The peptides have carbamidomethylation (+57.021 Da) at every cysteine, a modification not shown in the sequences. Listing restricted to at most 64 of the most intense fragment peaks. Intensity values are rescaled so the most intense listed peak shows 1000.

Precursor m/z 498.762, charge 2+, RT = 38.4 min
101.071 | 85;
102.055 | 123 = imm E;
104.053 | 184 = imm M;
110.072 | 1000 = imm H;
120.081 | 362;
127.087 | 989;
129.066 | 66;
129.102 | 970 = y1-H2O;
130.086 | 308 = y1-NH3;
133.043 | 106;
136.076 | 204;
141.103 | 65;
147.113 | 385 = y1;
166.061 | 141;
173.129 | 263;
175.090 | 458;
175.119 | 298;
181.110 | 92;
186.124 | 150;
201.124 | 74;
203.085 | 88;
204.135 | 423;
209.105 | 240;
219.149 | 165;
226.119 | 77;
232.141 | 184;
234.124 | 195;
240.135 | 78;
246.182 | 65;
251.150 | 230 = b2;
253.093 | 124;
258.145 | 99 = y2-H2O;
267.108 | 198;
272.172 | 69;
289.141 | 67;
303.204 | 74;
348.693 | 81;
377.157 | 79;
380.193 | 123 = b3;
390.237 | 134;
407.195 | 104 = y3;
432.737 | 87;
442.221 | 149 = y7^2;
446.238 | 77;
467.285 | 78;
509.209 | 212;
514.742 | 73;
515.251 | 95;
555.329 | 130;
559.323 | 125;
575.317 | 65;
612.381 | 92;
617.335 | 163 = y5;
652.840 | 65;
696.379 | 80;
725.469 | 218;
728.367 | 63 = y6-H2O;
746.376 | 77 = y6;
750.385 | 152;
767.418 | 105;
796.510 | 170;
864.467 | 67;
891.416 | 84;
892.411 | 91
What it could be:
  IHEPIMEK [98%]
Monoisotopic mass: 995.5110 Da | Matched intensity: 34% | From protein: Eukaryotic translation initiation factor 3 subunit A (DPMN_164992, A0A9D4EW33) | Residues: 46-53 | Residues whose order the peaks leave open: P4-I5, M6-E7

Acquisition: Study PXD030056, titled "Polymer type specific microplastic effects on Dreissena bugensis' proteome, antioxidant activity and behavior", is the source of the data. The sample originates from Dreissena rostriformis bugensis. Cleavage enzyme: trypsin. Tandem mass spectra were obtained on Q Exactive HF-X.